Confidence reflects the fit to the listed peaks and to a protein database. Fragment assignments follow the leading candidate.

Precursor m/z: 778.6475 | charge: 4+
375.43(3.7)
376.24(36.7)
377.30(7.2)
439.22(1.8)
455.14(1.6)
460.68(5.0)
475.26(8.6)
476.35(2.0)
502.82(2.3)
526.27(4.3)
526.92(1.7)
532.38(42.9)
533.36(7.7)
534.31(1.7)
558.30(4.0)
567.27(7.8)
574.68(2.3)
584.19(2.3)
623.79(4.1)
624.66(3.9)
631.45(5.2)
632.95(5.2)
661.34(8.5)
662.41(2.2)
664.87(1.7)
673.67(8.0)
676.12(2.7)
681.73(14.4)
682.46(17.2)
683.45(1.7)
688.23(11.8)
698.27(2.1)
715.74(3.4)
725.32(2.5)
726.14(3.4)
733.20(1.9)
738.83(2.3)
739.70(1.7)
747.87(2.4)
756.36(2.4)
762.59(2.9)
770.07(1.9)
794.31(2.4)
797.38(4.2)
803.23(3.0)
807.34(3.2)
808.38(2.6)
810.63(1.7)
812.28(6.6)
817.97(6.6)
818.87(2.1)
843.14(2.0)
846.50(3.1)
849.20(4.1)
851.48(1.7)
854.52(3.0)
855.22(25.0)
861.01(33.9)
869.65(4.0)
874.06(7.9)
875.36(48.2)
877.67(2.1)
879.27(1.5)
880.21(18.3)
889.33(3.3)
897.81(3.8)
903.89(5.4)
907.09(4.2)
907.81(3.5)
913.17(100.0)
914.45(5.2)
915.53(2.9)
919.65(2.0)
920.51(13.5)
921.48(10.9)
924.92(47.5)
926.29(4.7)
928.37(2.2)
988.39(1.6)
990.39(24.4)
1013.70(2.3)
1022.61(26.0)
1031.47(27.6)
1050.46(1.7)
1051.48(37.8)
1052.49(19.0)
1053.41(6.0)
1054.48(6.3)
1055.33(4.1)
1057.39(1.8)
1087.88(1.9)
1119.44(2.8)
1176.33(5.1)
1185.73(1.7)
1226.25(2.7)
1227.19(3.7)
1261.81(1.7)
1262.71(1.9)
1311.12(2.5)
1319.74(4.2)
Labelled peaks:
y1 +K[+229.1629]: 376.24
y2 +V: 475.26
y3 +G: 532.38
y4 +E: 661.34
y10^2: 682.46
y11^2 +M: 747.87
y16^2: 1031.47
b4: 807.34
b5 +L: 920.51
b6 +M: 1051.48
b12^2: 875.36
b13^2 +V: 924.92
b14^2 +M: 990.39
b15^2 +E: 1054.48
y2 iso1: 476.35
y3 iso1: 533.36
y4 iso1: 662.41
b6 iso1: 1052.49
Top hit: [+229.1629]-FEDWLMPILDQMVMEQNTEGVK[+229.1629]
ID confidence: 99%
Mods: a TMT 6/10/11-plex tag on the N-terminus and a TMT 6/10/11-plex tag on K22; Theoretical neutral mass: 3110.5532 Da; Precursor mass error: +2.5 ppm; Explained intensity: 42%; Protein: Deoxyhypusine synthase (DHPS, P49366); Residues: 179-200; Order not shown by the fragments: F1-W4, P7-Q11, Q16-T18

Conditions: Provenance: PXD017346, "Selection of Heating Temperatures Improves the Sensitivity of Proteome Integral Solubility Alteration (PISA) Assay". Material from Homo sapiens was analysed. Sample details: material: cell line lysate. Proteolysis was carried out with trypsin. Note that the data were acquired on Orbitrap Fusion with CID fragmentation. Low-resolution MS/MS; allow 0.5 m/z on fragment masses.